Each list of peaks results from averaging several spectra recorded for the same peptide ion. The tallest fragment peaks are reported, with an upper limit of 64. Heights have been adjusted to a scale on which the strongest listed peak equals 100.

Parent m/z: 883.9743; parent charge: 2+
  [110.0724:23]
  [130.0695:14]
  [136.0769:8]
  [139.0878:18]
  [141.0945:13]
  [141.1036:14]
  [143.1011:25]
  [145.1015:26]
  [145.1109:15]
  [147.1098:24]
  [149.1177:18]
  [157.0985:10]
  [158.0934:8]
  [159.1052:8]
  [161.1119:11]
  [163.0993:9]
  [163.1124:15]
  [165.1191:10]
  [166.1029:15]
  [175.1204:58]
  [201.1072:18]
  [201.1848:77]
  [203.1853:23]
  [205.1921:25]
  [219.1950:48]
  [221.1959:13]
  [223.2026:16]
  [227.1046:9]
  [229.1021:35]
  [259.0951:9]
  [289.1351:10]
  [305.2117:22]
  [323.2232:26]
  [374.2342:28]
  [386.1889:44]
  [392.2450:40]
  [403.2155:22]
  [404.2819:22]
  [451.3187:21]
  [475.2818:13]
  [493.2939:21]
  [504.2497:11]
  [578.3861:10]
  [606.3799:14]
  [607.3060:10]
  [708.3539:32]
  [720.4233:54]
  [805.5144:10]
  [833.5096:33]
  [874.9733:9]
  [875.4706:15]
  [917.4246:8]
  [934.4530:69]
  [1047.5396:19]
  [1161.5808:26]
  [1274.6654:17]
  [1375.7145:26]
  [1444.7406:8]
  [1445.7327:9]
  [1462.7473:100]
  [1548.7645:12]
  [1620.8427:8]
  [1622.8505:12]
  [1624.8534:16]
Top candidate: [+304.2054]-STLNLPETGFPMR
Conf.: 99%
Alternative assignments: none found
Modifications: an iTRAQ 8-plex tag on the N-terminus
Formula: C71[13C]7H127N20[15N]O23S
Matched intensity: 42%
Backbone bonds with an ion: 9 of 12
Protein: Isoleucine--tRNA ligase (ileS, P00956)
Protein positions: 6-18
Organism: Escherichia coli
Residues whose order the peaks leave open: P6-E7, G9-F10, P11-M12
Peak assignments:
175.1204 y1
403.2155 y3
607.3060 y5
708.3539 y6
934.4530 y8
1047.5396 y9
1161.5808 y10
1274.6654 y11
1375.7145 y12
392.2450 b1
493.2939 b2
606.3799 b3
720.4233 b4
833.5096 b5
158.0934 y1-NH3
289.1351 y2-NH3
386.1889 y3-NH3
917.4246 y8-NH3
475.2818 b2-H2O
578.3861 a3
805.5144 a5
874.9733 p-H2O++
875.4706 p-NH3++
305.2117 whole tag

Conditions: Sample from Escherichia coli. Tandem mass spectra were obtained by HCD.